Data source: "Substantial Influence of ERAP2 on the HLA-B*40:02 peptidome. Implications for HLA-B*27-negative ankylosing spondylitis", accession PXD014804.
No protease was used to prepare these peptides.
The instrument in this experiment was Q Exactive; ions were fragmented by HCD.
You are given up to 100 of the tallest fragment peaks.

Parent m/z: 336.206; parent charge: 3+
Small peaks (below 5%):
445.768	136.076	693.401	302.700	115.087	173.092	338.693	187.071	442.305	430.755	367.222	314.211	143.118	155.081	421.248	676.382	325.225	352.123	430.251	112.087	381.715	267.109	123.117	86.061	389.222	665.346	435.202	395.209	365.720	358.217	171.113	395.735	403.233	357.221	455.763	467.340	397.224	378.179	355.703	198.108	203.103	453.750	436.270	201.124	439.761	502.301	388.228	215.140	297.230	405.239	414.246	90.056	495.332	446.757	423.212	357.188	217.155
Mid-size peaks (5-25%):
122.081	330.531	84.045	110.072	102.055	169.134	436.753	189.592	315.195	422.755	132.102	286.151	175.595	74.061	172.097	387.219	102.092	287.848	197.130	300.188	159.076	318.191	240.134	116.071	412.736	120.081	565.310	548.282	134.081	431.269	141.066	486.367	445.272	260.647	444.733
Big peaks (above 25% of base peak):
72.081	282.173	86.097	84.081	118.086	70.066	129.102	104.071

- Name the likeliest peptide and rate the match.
  KEHGLKPVV
Confidence in the match: high

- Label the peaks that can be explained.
  m/z 70.07: immonium P
m/z 72.08: immonium V
m/z 84.05: immonium E-H2O
m/z 84.08: immonium K-NH3
m/z 86.10: immonium L/I
m/z 102.06: immonium E
m/z 110.07: immonium H
m/z 118.09: y1
m/z 143.12: GL-CO internal
m/z 169.13: PV-CO internal
m/z 171.11: GL internal
m/z 189.59: b3-NH3 2+
m/z 197.13: PV internal
m/z 198.11: b3 2+
m/z 217.16: y2
m/z 240.13: b2-H2O
m/z 267.11: EH internal
m/z 314.21: y3
m/z 325.23: KPV internal
m/z 330.53: precursor-NH3 3+
m/z 338.69: b6-NH3 2+
m/z 378.18: b3-NH3
m/z 387.22: b7-NH3 2+
m/z 395.21: b3
m/z 395.74: b7 2+
m/z 430.76: y8-H2O 2+
m/z 435.20: b4-NH3
m/z 436.27: b8-H2O 2+
m/z 436.75: b8-NH3 2+
m/z 439.76: y8 2+
m/z 442.31: y4
m/z 445.27: b8 2+
m/z 548.28: b5-NH3
m/z 565.31: b5
m/z 676.38: b6-NH3
m/z 693.40: b6

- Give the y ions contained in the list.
  y1, y2, y3, y4 and y8.

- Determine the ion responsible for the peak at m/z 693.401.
  m/z 693.401 = b6; the first 6 residues (KEHGLK), charge 1+.

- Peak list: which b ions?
  b3, b5, b6, b7 and b8.